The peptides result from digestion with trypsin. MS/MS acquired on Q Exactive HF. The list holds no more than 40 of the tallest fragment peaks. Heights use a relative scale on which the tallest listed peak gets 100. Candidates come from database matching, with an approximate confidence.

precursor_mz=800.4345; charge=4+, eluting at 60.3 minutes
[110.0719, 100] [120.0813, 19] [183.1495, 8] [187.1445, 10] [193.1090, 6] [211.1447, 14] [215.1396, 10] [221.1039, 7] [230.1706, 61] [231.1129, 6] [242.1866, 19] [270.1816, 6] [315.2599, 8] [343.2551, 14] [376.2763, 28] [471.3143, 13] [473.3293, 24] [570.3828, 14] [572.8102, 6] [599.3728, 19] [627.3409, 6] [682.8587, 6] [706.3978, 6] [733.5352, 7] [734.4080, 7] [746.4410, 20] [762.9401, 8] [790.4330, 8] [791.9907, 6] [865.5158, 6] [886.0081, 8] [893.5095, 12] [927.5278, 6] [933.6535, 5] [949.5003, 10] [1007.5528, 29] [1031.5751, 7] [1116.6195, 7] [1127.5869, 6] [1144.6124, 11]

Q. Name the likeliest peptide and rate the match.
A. [TMT6plex]-LQQFFNHHM[Oxidation]FVLEQEEYK[TMT6plex]K[TMT6plex]
P(correct): 0.99

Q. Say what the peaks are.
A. 110.07 [imm(H)], 120.08 [imm(F)], 230.17 [tag ion], 315.26 [a1], 343.26 [b1], 376.28 [y1], 471.31 [b2], 572.81 [b7(2+)], 599.37 [b3], 682.86 [y17(4+)], 706.40 [y7(2+)], 733.54 [y2], 746.44 [b4], 762.94 [y8(2+)], 865.52 [a5], 886.01 [y10(2+)], 893.51 [b5], 1007.55 [b6], 1116.62 [a7], 1127.59 [b7-NH3], 1144.61 [b7]